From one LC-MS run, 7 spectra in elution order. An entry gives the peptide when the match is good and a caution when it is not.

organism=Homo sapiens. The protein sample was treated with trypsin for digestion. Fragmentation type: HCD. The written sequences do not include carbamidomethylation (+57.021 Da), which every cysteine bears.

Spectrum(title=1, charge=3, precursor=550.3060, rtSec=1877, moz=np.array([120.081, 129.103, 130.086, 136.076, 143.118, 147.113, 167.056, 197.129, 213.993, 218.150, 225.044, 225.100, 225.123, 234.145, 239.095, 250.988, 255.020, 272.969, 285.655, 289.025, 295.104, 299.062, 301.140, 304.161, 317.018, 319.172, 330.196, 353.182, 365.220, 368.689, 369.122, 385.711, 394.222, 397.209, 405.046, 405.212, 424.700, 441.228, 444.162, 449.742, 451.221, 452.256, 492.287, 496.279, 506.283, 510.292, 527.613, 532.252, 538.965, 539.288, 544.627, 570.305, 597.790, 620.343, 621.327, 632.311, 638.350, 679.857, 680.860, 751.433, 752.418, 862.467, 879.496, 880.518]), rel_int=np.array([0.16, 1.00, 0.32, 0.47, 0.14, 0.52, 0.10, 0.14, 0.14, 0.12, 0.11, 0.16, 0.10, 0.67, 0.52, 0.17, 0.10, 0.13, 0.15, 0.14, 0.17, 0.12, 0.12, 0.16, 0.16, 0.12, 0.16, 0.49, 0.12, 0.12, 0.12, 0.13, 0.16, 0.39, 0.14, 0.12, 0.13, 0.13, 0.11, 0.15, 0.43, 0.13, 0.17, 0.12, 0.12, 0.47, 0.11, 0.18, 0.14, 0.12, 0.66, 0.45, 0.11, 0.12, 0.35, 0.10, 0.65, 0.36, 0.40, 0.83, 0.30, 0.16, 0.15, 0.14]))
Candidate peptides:
1. KKQQEQQLQLYSK [almost certain, 99%]
Protein: Protein FAN (NSMAF, Q92636) | Residues whose order the peaks leave open: Q3-Q6
Peak annotations: b2++ at 129.10; y1-NH3 at 130.09; Y immonium at 136.08; y1 at 147.11; y2 at 234.15; b6++ at 385.71; y3 at 397.21; int(QLY) at 405.21; b7-NH3++ at 441.23; b7++ at 449.74; y4-H2O at 492.29; b8++ at 506.28; y4 at 510.29; precursor-NH3+++ at 544.63; b9++ at 570.31; y5-H2O at 620.34; y5-NH3 at 621.33; y5 at 638.35; y6 at 751.43; y7-NH3 at 862.47; y7 at 879.50

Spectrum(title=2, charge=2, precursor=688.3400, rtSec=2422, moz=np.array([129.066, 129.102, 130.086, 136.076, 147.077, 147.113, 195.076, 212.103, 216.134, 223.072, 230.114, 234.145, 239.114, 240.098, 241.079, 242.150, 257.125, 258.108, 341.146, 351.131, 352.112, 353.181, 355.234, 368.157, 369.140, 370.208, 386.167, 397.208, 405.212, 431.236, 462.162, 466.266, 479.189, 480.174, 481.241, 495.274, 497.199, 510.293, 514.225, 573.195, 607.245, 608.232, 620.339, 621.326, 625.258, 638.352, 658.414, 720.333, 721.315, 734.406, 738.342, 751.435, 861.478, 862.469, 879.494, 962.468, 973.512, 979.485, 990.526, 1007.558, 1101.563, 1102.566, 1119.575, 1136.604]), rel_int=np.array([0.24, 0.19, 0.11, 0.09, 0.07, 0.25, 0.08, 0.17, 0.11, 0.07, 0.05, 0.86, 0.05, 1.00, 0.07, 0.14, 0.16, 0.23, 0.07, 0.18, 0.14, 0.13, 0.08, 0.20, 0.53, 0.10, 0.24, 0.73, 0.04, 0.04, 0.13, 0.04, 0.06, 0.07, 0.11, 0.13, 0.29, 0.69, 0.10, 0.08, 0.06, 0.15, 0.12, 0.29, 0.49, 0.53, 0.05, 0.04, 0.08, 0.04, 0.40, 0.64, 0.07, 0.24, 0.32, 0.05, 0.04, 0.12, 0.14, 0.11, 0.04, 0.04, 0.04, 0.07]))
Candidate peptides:
1. [-17.0265]-QQEQQLQLYSK [highly likely, 90%]
Protein: Protein FAN (NSMAF, Q92636) | Residues whose order the peaks leave open: Q1-Q2
Peak annotations: y1-H2O at 129.10; y1-NH3 at 130.09; Y immonium at 136.08; y1 at 147.11; a2 at 212.10; y2-H2O at 216.13; b2-NH3 at 223.07; int(QE-CO) at 230.11; y2 at 234.15; b2 at 240.10; int(QL) at 242.15; int(QQ) at 257.13; int(QE) at 258.11; a3 at 341.15; b3-H2O at 351.13; b3-NH3 at 352.11; int(LQL) at 355.23; int(QEQ-H2O) at 368.16; b3 at 369.14; int(QQL) at 370.21; int(QEQ) at 386.17; y3 at 397.21; int(QLY) at 405.21; b4-H2O at 479.19; b4-NH3 at 480.17; y8-H2O++ at 495.27; b4 at 497.20; y4 at 510.29; int(QEQQ) at 514.23; b5-H2O at 607.25; b5-NH3 at 608.23; y5-H2O at 620.34; y5-NH3 at 621.33; b5 at 625.26; y5 at 638.35; b6-H2O at 720.33; b6-NH3 at 721.32; y6-NH3 at 734.41; b6 at 738.34; y6 at 751.44; y7-H2O at 861.48; y7-NH3 at 862.47; y7 at 879.49; b8 at 979.49; y8-NH3 at 990.53; y8 at 1007.56; y9-NH3 at 1119.58; y9 at 1136.60

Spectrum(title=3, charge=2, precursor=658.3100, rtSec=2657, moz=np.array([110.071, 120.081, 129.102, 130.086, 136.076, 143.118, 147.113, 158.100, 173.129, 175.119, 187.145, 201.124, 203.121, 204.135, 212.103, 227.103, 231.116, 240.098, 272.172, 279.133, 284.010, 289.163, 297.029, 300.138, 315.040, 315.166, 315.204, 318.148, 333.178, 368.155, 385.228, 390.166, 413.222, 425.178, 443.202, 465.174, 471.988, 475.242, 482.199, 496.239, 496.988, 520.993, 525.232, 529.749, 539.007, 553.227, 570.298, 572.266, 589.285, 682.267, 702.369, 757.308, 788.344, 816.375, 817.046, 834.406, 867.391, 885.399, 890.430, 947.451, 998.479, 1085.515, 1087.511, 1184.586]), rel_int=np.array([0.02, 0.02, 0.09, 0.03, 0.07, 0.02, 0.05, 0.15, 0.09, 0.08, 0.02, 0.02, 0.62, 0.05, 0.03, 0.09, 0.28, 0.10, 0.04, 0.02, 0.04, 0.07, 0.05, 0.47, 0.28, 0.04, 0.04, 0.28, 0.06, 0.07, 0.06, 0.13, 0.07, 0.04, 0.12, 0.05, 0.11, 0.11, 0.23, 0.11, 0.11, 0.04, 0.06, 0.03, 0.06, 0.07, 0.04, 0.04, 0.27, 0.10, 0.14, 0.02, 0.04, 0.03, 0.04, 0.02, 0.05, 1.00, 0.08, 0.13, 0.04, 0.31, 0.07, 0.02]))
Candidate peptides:
1. MVSIPEYYEGK [highly likely, 90%]
Protein: Fatty acyl-CoA reductase 1 (FAR1, Q8WVX9) | Residues whose order the peaks leave open: E6-Y7
Peak annotations: y1-H2O at 129.10; y1-NH3 at 130.09; Y immonium at 136.08; y1 at 147.11; int(SI-CO) at 173.13; int(SI) at 201.12; a2 at 203.12; y2 at 204.14; int(PE) at 227.10; b2 at 231.12; b3-H2O at 300.14; y3-H2O at 315.17; b3 at 318.15; y3 at 333.18; int(PEY) at 390.17; b4-H2O at 413.22; y7++ at 443.20; y4 at 496.24; int(PEYY) at 553.23; int(PEYYE) at 682.27; y6 at 788.34; y7-H2O at 867.39; y7 at 885.40; y8 at 998.48; y9 at 1085.52; y10 at 1184.59

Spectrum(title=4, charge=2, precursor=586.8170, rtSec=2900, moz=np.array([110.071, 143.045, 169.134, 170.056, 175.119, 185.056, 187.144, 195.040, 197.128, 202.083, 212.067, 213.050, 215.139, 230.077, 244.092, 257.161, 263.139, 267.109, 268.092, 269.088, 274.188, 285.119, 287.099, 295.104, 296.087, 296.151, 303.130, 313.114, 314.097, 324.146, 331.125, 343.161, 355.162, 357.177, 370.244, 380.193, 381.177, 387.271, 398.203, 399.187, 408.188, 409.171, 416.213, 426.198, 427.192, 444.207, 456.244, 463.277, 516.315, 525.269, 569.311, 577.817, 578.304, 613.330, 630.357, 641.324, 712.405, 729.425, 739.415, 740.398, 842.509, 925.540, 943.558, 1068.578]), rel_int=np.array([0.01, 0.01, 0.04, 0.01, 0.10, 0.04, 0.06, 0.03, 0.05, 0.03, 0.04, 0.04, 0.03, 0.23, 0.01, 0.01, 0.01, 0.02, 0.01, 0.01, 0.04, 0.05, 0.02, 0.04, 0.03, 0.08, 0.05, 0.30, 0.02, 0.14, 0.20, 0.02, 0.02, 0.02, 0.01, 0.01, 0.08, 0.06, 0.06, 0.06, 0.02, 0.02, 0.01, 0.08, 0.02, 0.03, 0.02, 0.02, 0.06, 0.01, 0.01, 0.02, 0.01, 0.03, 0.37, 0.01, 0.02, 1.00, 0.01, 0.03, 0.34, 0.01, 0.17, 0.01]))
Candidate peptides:
1. N[+0.9840]NTIVNELVR [more likely than not, 80%]
2. NN[+0.9840]TIVNELVR [less likely, 15%]
Protein: Lysosomal alpha-glucosidase (GAA, P10253)
Peak annotations for the leading candidate: y1 at 175.12; int(TI-CO) at 187.14; int(TI-H2O) at 197.13; a2 at 202.08; b2-H2O at 212.07; b2-NH3 at 213.05; int(TI) at 215.14; b2 at 230.08; int(NE) at 244.09; y2-NH3 at 257.16; y2 at 274.19; a3 at 303.13; b3-H2O at 313.11; b3-NH3 at 314.10; b3 at 331.13; int(VNE) at 343.16; int(NEL) at 357.18; y3-NH3 at 370.24; y3 at 387.27; a4 at 416.21; b4-H2O at 426.20; b4 at 444.21; int(IVNE) at 456.24; y8-H2O++ at 463.28; y4 at 516.32; b5-H2O at 525.27; precursor-H2O++ at 577.82; precursor-NH3++ at 578.30; y5-NH3 at 613.33; y5 at 630.36; y6-NH3 at 712.41; y6 at 729.43; y7 at 842.51; y8-H2O at 925.54; y8 at 943.56

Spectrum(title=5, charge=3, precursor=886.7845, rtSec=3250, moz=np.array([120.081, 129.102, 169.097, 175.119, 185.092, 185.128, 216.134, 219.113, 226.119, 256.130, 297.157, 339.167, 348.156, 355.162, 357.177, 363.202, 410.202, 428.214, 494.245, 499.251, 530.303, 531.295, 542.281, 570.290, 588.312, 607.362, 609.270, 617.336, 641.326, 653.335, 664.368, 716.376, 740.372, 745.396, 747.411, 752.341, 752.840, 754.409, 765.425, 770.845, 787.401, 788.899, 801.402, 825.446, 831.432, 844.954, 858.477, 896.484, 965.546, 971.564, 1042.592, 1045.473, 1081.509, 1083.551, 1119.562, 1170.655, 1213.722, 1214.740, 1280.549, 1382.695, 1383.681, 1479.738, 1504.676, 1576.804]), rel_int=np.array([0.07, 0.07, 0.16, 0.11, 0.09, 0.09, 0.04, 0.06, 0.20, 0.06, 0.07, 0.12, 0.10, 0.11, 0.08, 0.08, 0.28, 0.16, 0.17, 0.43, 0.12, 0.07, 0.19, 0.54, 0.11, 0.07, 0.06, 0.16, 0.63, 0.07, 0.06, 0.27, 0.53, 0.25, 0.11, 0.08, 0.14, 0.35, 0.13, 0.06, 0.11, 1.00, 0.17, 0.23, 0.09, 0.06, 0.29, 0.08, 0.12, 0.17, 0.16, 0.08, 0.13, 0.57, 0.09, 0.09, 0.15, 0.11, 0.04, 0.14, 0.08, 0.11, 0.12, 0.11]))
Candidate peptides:
1. [+42.0106]-AAATAAAALAAADPPPAMPQAAGAGGPTTR [almost certain, 99%]
Protein: Solute carrier family 25 member 16 (SLC25A16, P16260) | Residues whose order the peaks leave open: A1-A2, A12-D13, P16-M18, P19-A21, A22-A24, G25-T29
Peak annotations: int(PA) at 169.10; y1 at 175.12; b2 at 185.09; int(AL) at 185.13; int(PQ) at 226.12; b3 at 256.13; int(PQA) at 297.16; b4-H2O at 339.17; int(AADP) at 355.16; b4 at 357.18; int(PPPA) at 363.20; b5-H2O at 410.20; b5 at 428.21; int(PPPAM) at 494.25; b6 at 499.25; y12++ at 542.28; b7 at 570.29; y6 at 588.31; b8 at 641.33; y16++ at 740.37; b9 at 754.41; y9 at 787.40; y17++ at 788.90; b10 at 825.45; b11 at 896.48; y12 at 1083.55; y15 at 1382.70; y16 at 1479.74; y17 at 1576.80

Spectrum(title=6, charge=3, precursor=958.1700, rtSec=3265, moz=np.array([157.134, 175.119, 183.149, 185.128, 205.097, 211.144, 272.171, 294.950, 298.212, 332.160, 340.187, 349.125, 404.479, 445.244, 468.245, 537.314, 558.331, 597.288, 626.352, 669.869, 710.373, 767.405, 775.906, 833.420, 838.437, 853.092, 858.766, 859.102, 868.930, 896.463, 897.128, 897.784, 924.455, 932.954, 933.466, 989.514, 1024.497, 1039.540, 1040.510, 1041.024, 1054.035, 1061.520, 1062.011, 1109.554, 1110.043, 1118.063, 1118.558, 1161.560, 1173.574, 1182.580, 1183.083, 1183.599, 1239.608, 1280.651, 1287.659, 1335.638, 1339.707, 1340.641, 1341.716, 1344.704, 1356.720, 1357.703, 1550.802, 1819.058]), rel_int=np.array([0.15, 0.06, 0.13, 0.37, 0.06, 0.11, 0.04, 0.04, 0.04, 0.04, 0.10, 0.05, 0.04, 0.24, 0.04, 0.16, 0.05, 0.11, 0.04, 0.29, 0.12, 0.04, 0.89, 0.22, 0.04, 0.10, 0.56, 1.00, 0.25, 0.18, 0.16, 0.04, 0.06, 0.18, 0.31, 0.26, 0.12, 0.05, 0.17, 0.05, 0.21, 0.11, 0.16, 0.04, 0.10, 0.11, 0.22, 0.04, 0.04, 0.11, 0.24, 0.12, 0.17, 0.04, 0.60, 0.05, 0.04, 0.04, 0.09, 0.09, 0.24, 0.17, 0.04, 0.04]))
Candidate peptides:
1. ALLPLEQELQADPDSGRPLQGSLGPGGR with an M+1 precursor [highly likely, 90%]
Protein: Peroxisome biogenesis factor 10 (PEX10, O60683) | Residues whose order the peaks leave open: A1-L2, P4-L5, P13-D14, G16-G27
Peak annotations: a2 at 157.13; y1 at 175.12; b2 at 185.13; b3 at 298.21; int(PLE) at 340.19; int(PLEQ) at 468.25; int(PLEQE) at 597.29; y13++ at 626.35; y14++ at 669.87; int(PLEQEL) at 710.37; y16-NH3++ at 767.41; y16++ at 775.91; y17++ at 833.42; y25+++ at 858.77; y25+++ iso1 at 859.10; y18++ at 868.93; y26+++ at 896.46; y19-NH3++ at 924.46; y19++ at 932.95; y20++ at 989.51; y21++ at 1054.04; y22-NH3++ at 1109.55; y22++ at 1118.06; y22++ iso1 at 1118.56; y23-H2O++ at 1173.57; y23++ at 1182.58; y23++ iso1 at 1183.08; y25++ at 1287.66; y16 at 1550.80

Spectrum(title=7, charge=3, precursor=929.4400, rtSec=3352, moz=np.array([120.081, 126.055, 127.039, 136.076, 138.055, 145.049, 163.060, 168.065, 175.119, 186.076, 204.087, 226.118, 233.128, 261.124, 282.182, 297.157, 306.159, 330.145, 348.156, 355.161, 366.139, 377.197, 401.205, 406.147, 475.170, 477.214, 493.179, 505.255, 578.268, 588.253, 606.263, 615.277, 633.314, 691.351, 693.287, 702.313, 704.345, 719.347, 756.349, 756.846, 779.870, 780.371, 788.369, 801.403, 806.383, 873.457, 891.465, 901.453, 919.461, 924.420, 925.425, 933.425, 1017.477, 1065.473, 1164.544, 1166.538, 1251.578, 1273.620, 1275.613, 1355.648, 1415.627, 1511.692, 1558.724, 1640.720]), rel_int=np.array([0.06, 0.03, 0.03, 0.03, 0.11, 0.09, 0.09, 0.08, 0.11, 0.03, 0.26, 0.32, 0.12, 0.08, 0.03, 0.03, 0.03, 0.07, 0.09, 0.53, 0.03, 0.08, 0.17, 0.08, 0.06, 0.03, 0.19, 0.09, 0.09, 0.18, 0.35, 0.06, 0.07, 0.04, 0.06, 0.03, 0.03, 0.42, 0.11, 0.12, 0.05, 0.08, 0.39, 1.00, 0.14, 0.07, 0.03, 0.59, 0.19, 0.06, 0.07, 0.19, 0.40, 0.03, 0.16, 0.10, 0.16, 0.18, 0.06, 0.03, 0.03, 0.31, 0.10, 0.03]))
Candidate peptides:
1. [+42.0106]-NHNSLLSLPQEPYSFSEPAQQAMR [almost certain, 99%]
Protein: Lysosomal alpha-glucosidase (GAA, P10253) | Residues whose order the peaks leave open: N1-L8, P9-E11, P12-Y13, S16-E17
Peak annotations: F immonium at 120.08; Y immonium at 136.08; y1 at 175.12; int(PAQ) at 297.16; y2 at 306.16; int(PYS-H2O) at 330.15; int(PYS) at 348.16; int(PQE) at 355.16; y3 at 377.20; y7++ at 401.21; y4 at 505.26; int(PQEPY) at 615.28; y5 at 633.31; int(PQEPYS) at 702.31; y6 at 704.35; y13++ at 756.35; y13++ iso1 at 756.85; y7 at 801.40; y16-H2O++ at 924.42; y16++ at 933.43; y9 at 1017.48; y10 at 1164.54; y11 at 1251.58; b12-NH3 at 1355.65; y13 at 1511.69